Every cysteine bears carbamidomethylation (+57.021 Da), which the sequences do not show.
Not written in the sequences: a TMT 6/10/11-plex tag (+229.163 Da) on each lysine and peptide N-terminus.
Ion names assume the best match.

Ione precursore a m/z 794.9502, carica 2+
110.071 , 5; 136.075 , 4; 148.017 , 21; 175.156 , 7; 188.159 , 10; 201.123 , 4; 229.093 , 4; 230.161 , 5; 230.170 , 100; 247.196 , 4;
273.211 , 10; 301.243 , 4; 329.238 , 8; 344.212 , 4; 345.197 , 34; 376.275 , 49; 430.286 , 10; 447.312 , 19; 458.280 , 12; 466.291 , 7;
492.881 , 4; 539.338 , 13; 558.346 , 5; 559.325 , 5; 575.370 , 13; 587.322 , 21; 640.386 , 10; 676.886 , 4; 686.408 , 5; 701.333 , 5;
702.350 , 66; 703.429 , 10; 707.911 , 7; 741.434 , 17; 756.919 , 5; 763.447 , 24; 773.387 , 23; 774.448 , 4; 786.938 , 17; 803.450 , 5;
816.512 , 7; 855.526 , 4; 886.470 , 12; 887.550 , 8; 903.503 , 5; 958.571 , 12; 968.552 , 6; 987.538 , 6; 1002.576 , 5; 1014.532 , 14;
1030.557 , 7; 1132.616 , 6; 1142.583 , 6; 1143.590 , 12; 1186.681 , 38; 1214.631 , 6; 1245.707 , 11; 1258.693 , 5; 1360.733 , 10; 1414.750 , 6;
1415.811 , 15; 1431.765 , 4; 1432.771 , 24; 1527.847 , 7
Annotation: y(1) = 376.275 | y(2) = 447.312 | y(3) = 575.370 | y(4) = 703.429 | y(5) = 816.512 | y(6) = 887.550 | y(7) = 1002.576 | b(1) = 345.197 | b(2) = 458.280 | b(3) = 587.322 | b(4) = 702.350 | b(5) = 773.387 | b(6) = 886.470 | b(7) = 1014.532 | b(8) = 1142.583 | y(3)-NH3 = 558.346 | y(4)-NH3 = 686.408 | a(2) = 430.286 | a(3) = 559.325 | intact tag = 230.170
First choice: DLEDALQQAK
How sure: very high, 99%
Modifications: only the fixed ones
Formula: C63[13C]8H119N15[15N]2O23
Monoisotopic mass: 1587.8874 Da
Precursor mass error: -1.0 ppm
Cleavages seen: 9 of 9
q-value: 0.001
Precursor neutral mass: 1587.886 Da
Termini: one end was not made by the enzyme

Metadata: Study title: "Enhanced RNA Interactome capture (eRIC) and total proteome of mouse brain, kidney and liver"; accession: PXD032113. Taxon: Mus musculus. Organ cryosections UV-crosslinked (254 nm) or not, lysed, poly(A) RNPs captured on LNA2.T beads and RNase-eluted; SP3 digestion, TMT10plex labelling, high-pH fractionation; nano-LC C18 on Orbitrap Fusion Lumos, positive DDA. The sample: strain: C57BL/6J; genotype: wild type. The enzyme used for digestion was trypsin. MS used: Orbitrap Fusion Lumos.